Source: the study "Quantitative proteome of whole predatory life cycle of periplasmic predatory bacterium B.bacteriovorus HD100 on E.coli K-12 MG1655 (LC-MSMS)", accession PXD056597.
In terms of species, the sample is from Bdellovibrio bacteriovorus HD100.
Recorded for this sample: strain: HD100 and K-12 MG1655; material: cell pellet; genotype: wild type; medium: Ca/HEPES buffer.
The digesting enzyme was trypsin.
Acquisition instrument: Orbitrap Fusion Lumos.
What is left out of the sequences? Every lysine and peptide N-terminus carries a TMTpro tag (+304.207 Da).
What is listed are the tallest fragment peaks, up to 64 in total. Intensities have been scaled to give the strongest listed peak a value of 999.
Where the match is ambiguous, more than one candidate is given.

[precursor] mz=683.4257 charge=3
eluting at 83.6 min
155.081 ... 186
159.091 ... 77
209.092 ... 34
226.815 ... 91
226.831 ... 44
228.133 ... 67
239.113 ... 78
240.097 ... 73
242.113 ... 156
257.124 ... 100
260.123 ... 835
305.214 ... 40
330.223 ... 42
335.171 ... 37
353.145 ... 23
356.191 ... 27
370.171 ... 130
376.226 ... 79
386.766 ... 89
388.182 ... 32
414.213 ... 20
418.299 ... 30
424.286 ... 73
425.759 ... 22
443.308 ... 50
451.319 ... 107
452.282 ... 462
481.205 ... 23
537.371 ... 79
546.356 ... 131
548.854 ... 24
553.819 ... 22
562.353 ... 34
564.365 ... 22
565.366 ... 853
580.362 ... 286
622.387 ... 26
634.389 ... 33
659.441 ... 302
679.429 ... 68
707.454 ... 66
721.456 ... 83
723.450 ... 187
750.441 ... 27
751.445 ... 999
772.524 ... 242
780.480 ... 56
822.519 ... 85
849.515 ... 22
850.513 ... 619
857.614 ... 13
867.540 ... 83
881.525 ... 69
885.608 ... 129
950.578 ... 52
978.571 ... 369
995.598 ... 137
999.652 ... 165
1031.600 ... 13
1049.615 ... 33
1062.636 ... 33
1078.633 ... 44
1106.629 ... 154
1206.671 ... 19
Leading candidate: LQIIINPATTVEK [99%]
Modified residues: only the fixed ones
Calculated mass: 2047.2538 Da
Precursor mass error: +0.7 ppm
Matched intensity: 20%
Cleavages seen: 11 of 12
Protein: Uncharacterized protein (Bd3355, Q6MI24)
Location: 546-558
Species: Bdellovibrio bacteriovorus
Assignments:
whole tag	305.214
b1	418.299
y1	451.319
b2	546.356
y2-18	562.353
y2	580.362
b3	659.441
y3	679.429
b4	772.524
y4	780.480
a5	857.614
y5	881.525
b5	885.608
b6	999.652
y7-18	1031.600
y7	1049.615
Likely also present: FIWVQQPGS, charge 2, m/z 683.38; its peaks: y3 260.123, y4 388.182, b2 565.366, b3 751.445, b4 850.513, b5 978.571, b6 1106.629